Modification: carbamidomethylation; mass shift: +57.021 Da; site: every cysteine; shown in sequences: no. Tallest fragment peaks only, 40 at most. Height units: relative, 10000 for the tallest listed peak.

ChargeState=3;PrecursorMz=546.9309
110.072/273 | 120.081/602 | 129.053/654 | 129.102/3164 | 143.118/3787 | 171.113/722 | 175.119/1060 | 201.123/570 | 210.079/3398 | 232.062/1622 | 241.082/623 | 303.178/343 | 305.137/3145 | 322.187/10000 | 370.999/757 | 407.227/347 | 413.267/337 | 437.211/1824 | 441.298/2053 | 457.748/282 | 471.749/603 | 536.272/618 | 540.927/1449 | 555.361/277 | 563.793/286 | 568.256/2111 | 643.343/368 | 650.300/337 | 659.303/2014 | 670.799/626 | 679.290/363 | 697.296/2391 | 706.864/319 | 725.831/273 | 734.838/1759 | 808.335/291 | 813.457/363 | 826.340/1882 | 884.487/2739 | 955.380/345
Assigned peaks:
120.081: immonium F
143.118: a2
171.113: b2
175.119: y1
322.187: y2
407.227: b7++
437.211: y3
471.749: b8++
536.272: b9++
540.927: precursor-H2O+++
555.361: b5
568.256: y4
650.300: b11-H2O++
659.303: b11++
670.799: y10++
679.290: y5-H2O
697.296: y5
725.831: y11-H2O++
734.838: y11++
808.335: y6-H2O
826.340: y6
955.380: y7
Top hit: GLKKQEEEEMDFR
ID confidence: confident
PTMs: none | Error: -0.6 ppm | Intensity explained: 61% | Protein's organism: Homo sapiens | Measured neutral mass: 1637.771 Da | Order taken from the database: G1-L2, K4-Q5

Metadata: This one is from Homo sapiens. The data were collected using HCD fragmentation.